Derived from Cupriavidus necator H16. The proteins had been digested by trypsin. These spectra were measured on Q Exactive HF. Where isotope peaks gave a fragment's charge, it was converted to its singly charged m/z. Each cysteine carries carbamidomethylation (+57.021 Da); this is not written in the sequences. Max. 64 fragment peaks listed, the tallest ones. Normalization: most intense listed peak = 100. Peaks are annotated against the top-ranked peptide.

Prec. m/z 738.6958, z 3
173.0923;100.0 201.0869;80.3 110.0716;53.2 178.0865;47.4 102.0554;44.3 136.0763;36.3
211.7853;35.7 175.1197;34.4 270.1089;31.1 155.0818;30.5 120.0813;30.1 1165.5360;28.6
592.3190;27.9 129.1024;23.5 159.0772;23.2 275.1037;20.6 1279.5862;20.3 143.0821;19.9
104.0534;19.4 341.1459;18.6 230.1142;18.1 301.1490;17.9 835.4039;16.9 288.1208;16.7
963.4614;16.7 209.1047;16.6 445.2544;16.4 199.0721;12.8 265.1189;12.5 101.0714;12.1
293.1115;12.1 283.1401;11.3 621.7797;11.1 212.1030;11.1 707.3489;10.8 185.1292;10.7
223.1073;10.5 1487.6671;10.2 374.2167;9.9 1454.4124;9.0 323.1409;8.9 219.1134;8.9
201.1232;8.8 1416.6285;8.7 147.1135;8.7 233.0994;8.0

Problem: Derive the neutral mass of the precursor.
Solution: Mass (neutral) 2213.066 Da, computed as (m/z − 1.00728) × 3.

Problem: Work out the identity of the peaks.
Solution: a2 at 173.0923, b2 at 201.0869, imm(H) at 110.0716, imm(E) at 102.0554, y1 at 175.1197, b3-H2O at 270.1089, imm(F) at 120.0813, y10 at 1165.5360, y5 at 592.3190, internal SA at 159.0772, y11 at 1279.5862, internal AA at 143.0821, imm(M) at 104.0534, b4-H2O at 341.1459, internal SAA at 230.1142, internal SAAA at 301.1490, y7 at 835.4039, b3 at 288.1208, y8 at 963.4614, internal AH at 209.1047, y4 at 445.2544, imm(Q) at 101.0714, internal SAA-H2O at 212.1030, y6 at 707.3489, internal AL at 185.1292, y13 at 1487.6671, y3 at 374.2167, internal FA at 219.1134, y12 at 1416.6285

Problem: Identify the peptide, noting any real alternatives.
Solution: AESAAALLAHNAMQQDFAAQR
Estimated confidence: 99%

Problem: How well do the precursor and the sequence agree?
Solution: Taking 738.6955 as the calculated m/z, the error equals +0.4 ppm.